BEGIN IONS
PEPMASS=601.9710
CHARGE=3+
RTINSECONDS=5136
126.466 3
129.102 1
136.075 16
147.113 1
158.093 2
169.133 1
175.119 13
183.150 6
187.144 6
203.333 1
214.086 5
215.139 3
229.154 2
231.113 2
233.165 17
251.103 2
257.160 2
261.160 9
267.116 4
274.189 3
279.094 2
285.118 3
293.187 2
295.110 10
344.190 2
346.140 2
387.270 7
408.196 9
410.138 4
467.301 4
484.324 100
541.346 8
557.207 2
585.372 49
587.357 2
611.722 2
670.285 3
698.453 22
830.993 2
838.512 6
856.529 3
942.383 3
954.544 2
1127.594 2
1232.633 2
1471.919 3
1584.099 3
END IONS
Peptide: LFM[Oxidation]FDYDGTLTPIVR
Posterior probability: 0.99
Mods: oxidation on M3; Formula: C84H126N18O24S; Precursor error: -0.1 ppm; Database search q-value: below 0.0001; Protein: Trehalose-6-phosphate phosphatase (SMACR_07606, A0A8S9A197); Location: 722-736; Measured neutral mass: 1802.891 Da; Order not fixed by the main ion series: L1-F2, F4-D5, Y6-D7, G8-T9
Fragment annotation: 136.075 immonium Y; 158.093 y1-NH3; 175.119 y1; 187.144 int. TL-CO; 215.139 int. TL; 233.165 a2; 257.160 y2-NH3; 261.160 b2; 267.116 int. FM[Oxidation]-CO; 274.189 y2; 293.187 y5²⁺; 295.110 int. FM[Oxidation]; 387.270 y3; 408.196 b3; 410.138 int. M[Oxidation]FD; 467.301 y4-NH3; 484.324 y4; 557.207 int. FM[Oxidation]FD; 585.372 y5; 670.285 b5; 698.453 y6; 838.512 y8-H2O; 856.529 y8; 954.544 y9-NH3; 1232.633 y11-NH3

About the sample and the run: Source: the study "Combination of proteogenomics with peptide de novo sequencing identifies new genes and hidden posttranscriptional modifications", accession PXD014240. Sample: Sordaria macrospora. Recorded for this sample: strain: R19027 (wild type); genotype: wild type; genome: PRJNA391581; material: mycelium; time: 7 days; medium: BMM liquid medium; method: trypsin digestion, pH 8. For digestion, trypsin was used.